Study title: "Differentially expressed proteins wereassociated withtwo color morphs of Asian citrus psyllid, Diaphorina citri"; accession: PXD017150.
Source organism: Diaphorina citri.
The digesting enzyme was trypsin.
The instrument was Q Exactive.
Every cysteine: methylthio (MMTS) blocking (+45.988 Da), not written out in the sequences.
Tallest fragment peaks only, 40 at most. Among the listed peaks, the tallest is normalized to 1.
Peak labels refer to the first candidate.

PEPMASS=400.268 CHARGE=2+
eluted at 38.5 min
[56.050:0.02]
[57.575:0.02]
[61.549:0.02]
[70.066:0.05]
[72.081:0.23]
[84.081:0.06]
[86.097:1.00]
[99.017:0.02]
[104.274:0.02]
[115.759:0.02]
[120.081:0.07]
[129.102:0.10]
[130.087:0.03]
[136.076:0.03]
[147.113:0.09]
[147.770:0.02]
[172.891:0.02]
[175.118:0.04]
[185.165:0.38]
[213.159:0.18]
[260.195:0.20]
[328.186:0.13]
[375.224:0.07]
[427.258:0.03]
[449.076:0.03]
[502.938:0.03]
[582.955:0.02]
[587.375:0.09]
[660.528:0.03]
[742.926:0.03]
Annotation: 147.113 (y1 +K), 260.195 (y2 +I), 587.375 (y5 +DVL), 213.159 (b2 +VI), 328.186 (b3 +D), 427.258 (b4 +V), 129.102 (y1-H2O), 130.087 (y1-NH3), 185.165 (a2), 72.081 (immonium V), 84.081 (immonium K-NH3), 86.097 (immonium L/I)
Peptide matches:
#1 VIDVLIK (70%)
#2 IVVDLLK (5%)
#3 anything else (25%)
The fragments do not clearly separate these candidates.